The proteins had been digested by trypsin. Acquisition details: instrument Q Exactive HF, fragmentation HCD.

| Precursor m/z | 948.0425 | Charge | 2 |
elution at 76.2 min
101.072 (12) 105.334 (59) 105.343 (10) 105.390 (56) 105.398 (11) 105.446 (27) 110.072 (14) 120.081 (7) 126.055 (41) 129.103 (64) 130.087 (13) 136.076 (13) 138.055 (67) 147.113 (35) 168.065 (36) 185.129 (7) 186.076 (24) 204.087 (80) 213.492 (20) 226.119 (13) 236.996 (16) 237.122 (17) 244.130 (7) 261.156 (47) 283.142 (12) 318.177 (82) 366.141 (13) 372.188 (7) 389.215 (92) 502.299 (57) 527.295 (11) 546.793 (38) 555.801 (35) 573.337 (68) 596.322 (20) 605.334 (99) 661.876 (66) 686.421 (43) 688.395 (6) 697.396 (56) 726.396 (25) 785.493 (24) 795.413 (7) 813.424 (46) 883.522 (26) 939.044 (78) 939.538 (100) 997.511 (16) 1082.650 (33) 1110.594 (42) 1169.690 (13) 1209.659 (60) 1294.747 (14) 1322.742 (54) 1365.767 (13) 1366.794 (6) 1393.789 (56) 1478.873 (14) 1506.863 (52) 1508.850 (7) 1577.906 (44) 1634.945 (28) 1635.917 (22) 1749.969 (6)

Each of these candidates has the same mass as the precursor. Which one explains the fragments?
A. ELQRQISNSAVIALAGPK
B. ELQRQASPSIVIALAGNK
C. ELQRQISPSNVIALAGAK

Best fit: B

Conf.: 99%
Peak labels: immonium Q at 101.072, y1-H2O at 129.103, y1-NH3 at 130.087, y1 at 147.113, int(IA) at 185.129, y2-NH3 at 244.130, y2 at 261.156, y3 at 318.177, y4-NH3 at 372.188, y4 at 389.215, y5 at 502.299, b4 at 527.295, b10-H2O²⁺ at 546.793, b10²⁺ at 555.801, y6 at 573.337, b11-H2O²⁺ at 596.322, b11²⁺ at 605.334, b12²⁺ at 661.876, y7 at 686.421, b13-H2O²⁺ at 688.395, b13²⁺ at 697.396, b6 at 726.396, y8 at 785.493, b7-H2O at 795.413, b7 at 813.424, y17²⁺ at 883.522, p-H2O²⁺ at 939.044, p-NH3²⁺ at 939.538, b9 at 997.511, y11 at 1082.650, b10 at 1110.594, y12 at 1169.690, b11 at 1209.659, a12 at 1294.747, b12 at 1322.742, b13 at 1393.789, a14 at 1478.873, b14 at 1506.863, b15 at 1577.906, b16 at 1634.945, y16-NH3 at 1635.917